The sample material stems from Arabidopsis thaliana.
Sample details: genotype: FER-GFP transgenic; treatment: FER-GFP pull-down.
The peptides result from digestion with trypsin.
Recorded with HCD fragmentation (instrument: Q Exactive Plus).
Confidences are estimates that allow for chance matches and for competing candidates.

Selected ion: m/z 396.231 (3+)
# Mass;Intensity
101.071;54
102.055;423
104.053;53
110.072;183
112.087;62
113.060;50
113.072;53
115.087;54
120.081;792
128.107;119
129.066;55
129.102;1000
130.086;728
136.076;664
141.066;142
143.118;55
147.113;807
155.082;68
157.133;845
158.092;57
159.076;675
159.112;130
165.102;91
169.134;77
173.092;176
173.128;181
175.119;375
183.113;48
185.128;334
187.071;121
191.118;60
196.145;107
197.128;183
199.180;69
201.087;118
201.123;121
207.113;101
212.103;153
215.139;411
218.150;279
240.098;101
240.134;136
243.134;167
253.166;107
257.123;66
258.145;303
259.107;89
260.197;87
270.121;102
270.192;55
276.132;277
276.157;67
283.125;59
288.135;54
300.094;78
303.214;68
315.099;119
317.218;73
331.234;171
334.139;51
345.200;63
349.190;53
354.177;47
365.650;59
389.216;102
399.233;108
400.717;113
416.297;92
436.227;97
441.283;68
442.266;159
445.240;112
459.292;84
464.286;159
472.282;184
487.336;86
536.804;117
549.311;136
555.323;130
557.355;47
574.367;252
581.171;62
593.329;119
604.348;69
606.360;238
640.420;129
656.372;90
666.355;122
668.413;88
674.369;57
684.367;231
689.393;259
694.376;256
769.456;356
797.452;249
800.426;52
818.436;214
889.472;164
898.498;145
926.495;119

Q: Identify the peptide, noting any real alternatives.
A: ALLAEDSALKR (almost certain, 99%)

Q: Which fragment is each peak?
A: immonium E 102.055 | immonium R-NH3 112.087 | a2 157.133 | y1-NH3 158.092 | y1 175.119 | b2 185.128 | y2 303.214 | y6^2 345.200 | y7-H2O^2 400.717 | y3 416.297 | y8^2 445.240 | y4 487.336 | y5 574.367 | y6 689.393 | y7-H2O 800.426 | y7 818.436 | y8 889.472

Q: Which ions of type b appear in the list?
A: b2.

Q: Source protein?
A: Succinate dehydrogenase subunit 7B, mitochondrial (SDH7B, Q3E870), residues 43 to 53 (not unique: other genes encoding it, 2).

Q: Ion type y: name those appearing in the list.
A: y1, y2, y3, y4, y5, y6, y7 and y8.